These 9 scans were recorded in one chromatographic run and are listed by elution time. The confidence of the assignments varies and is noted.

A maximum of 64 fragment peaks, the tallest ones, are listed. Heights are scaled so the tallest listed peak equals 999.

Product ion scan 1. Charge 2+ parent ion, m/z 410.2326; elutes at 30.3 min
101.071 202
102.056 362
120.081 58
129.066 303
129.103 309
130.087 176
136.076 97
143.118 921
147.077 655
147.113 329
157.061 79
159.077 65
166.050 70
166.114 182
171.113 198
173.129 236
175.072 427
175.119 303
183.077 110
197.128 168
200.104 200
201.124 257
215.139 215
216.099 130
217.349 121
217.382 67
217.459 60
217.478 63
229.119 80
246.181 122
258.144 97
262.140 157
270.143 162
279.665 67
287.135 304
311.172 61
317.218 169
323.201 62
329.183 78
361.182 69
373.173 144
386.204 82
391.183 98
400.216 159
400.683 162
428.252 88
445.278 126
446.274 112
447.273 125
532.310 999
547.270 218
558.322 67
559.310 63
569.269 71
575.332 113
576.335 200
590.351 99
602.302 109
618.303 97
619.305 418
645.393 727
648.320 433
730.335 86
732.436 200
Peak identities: 147.11: y1; 246.18: y2; 317.22: y3; 445.28: y4; 532.31: y5; 645.39: y6; 323.20: y6^2; 175.07: b2; 129.10: y1-H2O; 130.09: y1-NH3; 428.25: y4-NH3; 258.14: y5-NH3^2; 157.06: b2-H2O; 270.14: b3-H2O; 147.08: a2; 287.14: int(SQA); 311.17: int(LSQ-H2O); 329.18: int(LSQ); 386.20: int(SQAV); 101.07: imm Q
Candidates, best first: {"SSLSQAVK": "very strong"}
Modified residues: none
Bonds covered: 6 of 7
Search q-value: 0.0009
Taxon: Homo sapiens
Stretches of unproven order: none

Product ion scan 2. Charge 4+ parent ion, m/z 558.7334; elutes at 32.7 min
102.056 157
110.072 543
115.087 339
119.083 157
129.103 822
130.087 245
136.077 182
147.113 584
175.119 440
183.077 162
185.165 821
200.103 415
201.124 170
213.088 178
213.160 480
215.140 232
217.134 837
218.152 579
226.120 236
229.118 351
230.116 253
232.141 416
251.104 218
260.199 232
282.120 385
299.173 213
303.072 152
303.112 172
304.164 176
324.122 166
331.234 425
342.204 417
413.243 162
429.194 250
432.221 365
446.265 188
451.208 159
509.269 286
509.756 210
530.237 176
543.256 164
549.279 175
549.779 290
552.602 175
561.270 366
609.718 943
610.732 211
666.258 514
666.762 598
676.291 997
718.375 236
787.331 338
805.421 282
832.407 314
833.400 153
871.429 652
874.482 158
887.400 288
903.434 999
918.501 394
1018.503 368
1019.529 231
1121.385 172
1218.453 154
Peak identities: 175.12: y1; 304.16: y2; 432.22: y3; 561.27: y4; 676.29: y5; 451.21: y7^2; 666.26: b12^2; 543.26: y4-H2O; 787.33: y6-NH3; 102.06: imm E; 110.07: imm H; 666.76: b12^2 iso1
Candidates, best first: {"IPDEN[Deamidated]GHDHAEDPQDEQER": "strong"}
Modified residues: deamidation on N5
Bonds covered: 6 of 18
Taxon: Homo sapiens
Stretches of unproven order: I1-D12, P13-Q14

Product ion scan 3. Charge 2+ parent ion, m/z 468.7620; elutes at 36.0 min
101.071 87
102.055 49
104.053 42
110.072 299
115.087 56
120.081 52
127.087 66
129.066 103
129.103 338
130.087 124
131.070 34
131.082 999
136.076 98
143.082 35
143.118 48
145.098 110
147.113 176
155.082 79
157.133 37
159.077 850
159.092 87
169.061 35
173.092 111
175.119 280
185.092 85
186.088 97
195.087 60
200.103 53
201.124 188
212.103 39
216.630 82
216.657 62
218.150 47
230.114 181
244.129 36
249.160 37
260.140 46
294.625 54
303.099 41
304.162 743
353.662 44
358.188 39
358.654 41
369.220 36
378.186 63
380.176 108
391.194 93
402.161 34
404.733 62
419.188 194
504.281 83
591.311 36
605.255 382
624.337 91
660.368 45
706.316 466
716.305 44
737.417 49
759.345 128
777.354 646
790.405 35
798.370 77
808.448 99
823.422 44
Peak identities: 147.11: y1; 218.15: y2; 624.34: y5; 737.42: y6; 369.22: y6^2; 808.45: y7; 404.73: y7^2; 129.07: b2; 200.10: b3; 790.41: b8; 129.10: y1-H2O; 130.09: y1-NH3; 201.12: y2-NH3; 304.16: y5-NH3^2; 101.07: a2; 136.08: imm Y
Candidates, best first: {"GAALDKYAK": "strong"}
Modified residues: none
Bonds covered: 5 of 8
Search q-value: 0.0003
Taxon: Homo sapiens
Stretches of unproven order: G1-A2, D5-Y7

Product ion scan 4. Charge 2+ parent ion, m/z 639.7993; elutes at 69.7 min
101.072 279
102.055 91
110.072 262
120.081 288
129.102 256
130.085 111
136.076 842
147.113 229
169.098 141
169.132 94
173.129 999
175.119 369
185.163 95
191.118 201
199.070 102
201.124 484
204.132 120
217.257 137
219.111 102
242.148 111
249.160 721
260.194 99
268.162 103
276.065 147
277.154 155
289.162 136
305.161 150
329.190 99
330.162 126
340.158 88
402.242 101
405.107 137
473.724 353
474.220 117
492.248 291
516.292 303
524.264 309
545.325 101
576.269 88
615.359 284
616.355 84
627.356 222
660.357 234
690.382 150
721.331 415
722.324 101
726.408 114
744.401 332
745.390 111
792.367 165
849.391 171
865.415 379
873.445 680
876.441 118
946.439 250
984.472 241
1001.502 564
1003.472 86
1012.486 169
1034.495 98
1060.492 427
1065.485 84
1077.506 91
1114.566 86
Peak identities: 175.12: y1; 721.33: y7; 792.37: y8; 849.39: y9; 946.44: y10; 473.72: y10^2; 1003.47: y11; 1060.49: y12; 219.11: b2; 191.12: a2; 102.06: imm E; 120.08: imm F
Candidates, best first: {"AFGGPGAGCISEGR": "very strong"}
Modified residues: none
Bonds covered: 7 of 13
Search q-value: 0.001
Taxon: Homo sapiens
Stretches of unproven order: A1-F2, G8-G13

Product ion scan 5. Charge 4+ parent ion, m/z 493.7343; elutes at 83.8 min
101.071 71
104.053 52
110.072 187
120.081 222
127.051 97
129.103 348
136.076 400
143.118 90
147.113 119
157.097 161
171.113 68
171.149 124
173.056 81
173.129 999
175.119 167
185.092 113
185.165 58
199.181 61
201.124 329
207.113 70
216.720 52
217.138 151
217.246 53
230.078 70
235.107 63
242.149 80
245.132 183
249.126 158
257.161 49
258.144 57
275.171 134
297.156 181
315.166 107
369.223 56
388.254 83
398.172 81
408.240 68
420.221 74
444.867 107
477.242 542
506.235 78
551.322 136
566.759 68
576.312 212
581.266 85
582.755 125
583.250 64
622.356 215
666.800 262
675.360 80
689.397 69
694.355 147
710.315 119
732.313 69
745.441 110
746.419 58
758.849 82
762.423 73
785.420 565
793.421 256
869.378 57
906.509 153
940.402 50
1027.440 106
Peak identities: 175.12: y1; 732.31: y5; 869.38: y6; 940.40: y7; 1027.44: y8; 582.76: y9^2; 666.80: y11^2; 444.87: y11^3; 710.32: y12^2; 758.85: y13^2; 506.24: y13^3; 173.06: b2; 230.08: b3; 398.17: int(SFY); 110.07: imm H; 120.08: imm F; 136.08: imm Y
Candidates, best first: {"GN[Deamidated]GLIPSPAHSAHC[Carbamidomethyl]SFYR": "very strong"}
Modified residues: deamidation on N2 and carbamidomethylation on C14
Bonds covered: 11 of 17
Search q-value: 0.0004
Taxon: Homo sapiens
Stretches of unproven order: G1-N2, P8-A9, C14-Y17

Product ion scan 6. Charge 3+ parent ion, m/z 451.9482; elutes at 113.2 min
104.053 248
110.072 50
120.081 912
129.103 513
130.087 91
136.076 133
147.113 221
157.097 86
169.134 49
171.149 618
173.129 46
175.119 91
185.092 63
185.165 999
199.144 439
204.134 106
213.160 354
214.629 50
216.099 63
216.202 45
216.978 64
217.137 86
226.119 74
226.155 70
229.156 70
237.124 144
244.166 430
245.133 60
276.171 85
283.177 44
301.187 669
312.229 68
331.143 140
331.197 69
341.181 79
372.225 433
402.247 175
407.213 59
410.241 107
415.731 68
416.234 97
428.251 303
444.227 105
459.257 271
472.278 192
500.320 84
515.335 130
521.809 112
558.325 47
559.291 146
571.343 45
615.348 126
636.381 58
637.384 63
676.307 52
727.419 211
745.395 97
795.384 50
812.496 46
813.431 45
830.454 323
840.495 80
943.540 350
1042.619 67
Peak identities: 147.11: y1; 372.23: y3; 500.32: y4; 830.45: y7; 415.73: y7^2; 943.54: y8; 472.28: y8^2; 1042.62: y9; 521.81: y9^2; 571.34: y10^2; 213.16: b2; 312.23: b3; 129.10: y1-H2O; 130.09: y1-NH3; 813.43: y7-NH3; 185.17: a2; 331.14: int(LCN); 444.23: int(LCNL)
Candidates, best first: {"LVVVLCNLKPQK": "very strong"}
Modified residues: none
Bonds covered: 7 of 11
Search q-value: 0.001
Taxon: Homo sapiens
Stretches of unproven order: L1-V2, C6-L8, P10-Q11

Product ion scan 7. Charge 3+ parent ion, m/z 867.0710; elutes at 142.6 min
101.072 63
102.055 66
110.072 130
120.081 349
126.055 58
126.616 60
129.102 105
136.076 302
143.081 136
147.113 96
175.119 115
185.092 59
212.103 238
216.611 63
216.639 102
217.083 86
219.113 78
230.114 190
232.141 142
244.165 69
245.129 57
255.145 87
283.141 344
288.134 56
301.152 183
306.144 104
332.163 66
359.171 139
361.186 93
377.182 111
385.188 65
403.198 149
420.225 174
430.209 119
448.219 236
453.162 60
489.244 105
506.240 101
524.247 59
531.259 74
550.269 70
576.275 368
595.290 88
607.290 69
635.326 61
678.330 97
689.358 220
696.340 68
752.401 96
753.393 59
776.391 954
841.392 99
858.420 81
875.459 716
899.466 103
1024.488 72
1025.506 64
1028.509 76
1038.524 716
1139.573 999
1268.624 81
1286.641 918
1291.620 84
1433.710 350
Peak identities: 147.11: y1; 635.33: y6; 1025.51: y9; 1268.62: y12; 1024.49: y18^2; 453.16: b4; 129.10: y1-H2O; 101.07: imm Q; 102.06: imm E; 120.08: imm F; 136.08: imm Y
Candidates, best first: {"SSYDVFQLEFN[Deamidated]DGAYNIKDSTGK": "very weak"}

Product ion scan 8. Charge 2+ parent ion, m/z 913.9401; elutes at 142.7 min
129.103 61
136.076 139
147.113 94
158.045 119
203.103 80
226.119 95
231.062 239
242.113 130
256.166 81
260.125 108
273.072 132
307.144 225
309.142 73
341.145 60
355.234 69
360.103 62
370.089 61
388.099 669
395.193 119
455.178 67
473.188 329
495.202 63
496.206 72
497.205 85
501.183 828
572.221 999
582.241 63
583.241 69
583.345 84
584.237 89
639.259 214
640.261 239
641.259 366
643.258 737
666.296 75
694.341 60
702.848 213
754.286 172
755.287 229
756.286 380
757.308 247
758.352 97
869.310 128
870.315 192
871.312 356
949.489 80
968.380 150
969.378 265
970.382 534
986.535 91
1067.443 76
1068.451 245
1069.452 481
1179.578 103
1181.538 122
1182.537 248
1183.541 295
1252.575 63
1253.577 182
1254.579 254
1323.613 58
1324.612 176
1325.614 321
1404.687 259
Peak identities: 147.11: y1; 666.30: y6; 949.49: y9; 1179.58: y11; 1404.69: y13; 702.85: y13^2; 203.10: b2; 260.13: b3; 129.10: y1-H2O; 694.34: y13-NH3^2; 242.11: b3-H2O; 136.08: imm Y
Candidates, best first: {"TTGYPQTEGLLGDCMLK": "strong"}
Modified residues: none
Bonds covered: 7 of 16
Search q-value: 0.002
Taxon: Homo sapiens
Stretches of unproven order: P5-Q6, T7-E8, G9-L11, G12-L16

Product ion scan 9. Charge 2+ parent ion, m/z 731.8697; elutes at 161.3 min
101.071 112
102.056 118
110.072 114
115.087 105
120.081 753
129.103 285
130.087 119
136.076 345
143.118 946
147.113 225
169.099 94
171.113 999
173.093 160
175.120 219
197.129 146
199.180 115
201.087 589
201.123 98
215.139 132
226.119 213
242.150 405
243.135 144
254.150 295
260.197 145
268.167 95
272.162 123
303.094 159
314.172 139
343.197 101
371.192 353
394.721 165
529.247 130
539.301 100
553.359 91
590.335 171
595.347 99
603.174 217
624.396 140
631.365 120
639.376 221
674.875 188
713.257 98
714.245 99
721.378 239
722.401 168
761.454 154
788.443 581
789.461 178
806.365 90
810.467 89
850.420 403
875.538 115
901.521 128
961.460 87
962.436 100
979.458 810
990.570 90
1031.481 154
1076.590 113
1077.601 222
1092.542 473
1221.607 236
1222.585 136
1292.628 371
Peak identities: 147.11: y1; 260.20: y2; 590.34: y5; 721.38: y6; 850.42: y7; 979.46: y8; 1092.54: y9; 1221.61: y10; 1292.63: y11; 171.11: b2; 242.15: b3; 371.19: b4; 129.10: y1-H2O; 130.09: y1-NH3; 961.46: y8-H2O; 962.44: y8-NH3; 143.12: a2; 343.20: a4; 173.09: int(AE-CO); 201.09: int(AE); 215.14: int(EI-CO); 243.14: int(EI); 314.17: int(AEI); 102.06: imm E
Candidates, best first: {"AVAEIEEMCNILK": "very strong"}
Modified residues: none
Bonds covered: 9 of 12
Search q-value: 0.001
Taxon: Homo sapiens
Stretches of unproven order: A1-V2, C9-I11

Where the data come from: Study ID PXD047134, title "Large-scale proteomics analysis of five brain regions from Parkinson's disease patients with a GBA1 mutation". The biological source of the sample is Homo sapiens. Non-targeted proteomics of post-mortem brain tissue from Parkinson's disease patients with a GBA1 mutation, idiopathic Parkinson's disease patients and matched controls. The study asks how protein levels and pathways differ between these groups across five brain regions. Protease: trypsin. Spectra from Q Exactive HF, fragmentation method HCD.